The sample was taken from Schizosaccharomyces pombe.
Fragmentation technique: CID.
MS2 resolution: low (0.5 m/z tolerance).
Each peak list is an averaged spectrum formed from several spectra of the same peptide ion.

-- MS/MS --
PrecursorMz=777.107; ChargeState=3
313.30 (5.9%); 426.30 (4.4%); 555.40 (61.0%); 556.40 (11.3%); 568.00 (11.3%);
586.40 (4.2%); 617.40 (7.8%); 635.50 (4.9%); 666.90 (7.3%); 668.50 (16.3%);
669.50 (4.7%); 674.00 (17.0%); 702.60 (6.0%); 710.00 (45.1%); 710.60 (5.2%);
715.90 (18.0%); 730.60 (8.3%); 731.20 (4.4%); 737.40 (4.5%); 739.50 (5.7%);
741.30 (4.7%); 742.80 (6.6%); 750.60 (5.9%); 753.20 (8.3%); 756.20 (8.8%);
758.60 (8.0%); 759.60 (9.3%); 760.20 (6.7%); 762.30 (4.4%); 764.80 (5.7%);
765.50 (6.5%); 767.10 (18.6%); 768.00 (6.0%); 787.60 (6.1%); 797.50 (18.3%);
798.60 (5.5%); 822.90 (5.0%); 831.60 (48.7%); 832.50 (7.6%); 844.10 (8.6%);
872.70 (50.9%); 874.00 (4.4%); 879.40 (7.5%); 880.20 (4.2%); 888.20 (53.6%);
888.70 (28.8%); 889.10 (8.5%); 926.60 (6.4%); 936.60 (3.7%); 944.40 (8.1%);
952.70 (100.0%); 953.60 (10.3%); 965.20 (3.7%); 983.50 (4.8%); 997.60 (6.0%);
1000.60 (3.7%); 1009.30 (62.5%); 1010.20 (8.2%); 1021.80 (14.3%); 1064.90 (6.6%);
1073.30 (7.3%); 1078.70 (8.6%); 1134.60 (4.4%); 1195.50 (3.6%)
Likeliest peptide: LAQIC[Carbamidomethyl]GLNLIVHAEELPGLIR
Confidence: 99%
Molecular formula: C104H177N29O29S; Share of listed intensity explained: 71%; Backbone bonds with an ion: 18 of 20; From protein: Probable clathrin heavy chain (chc1, Q10161); Position in protein: 1264-1284; Order not fixed by the main ion series: L1-A2, I20-R21
Assignments: b3 313.30 | b4 426.30 | y5 555.40 | y5 M+1 556.40 | y10²⁺ 568.00 | b5 586.40 | y11²⁺ 617.40 | b12²⁺ 666.90 | y6 668.50 | y6 M+1 669.50 | y12²⁺ 674.00 | b13²⁺ 702.60 | y19³⁺ 715.90 | y13²⁺ 730.60 | b7 756.20 | b14²⁺ 767.10 | y14²⁺ 787.60 | y7 797.50 | y7 M+1 798.60 | b15²⁺ 831.60 | y15²⁺ 844.10 | y16²⁺ 872.70 | b16²⁺ 888.20 | y8 926.60 | b17²⁺ 936.60 | y17²⁺ 952.70 | b18²⁺ 965.20 | b9 983.50 | y9 997.60 | y18²⁺ 1009.30 | b19²⁺ 1021.80 | y19²⁺ 1073.30 | y10 1134.60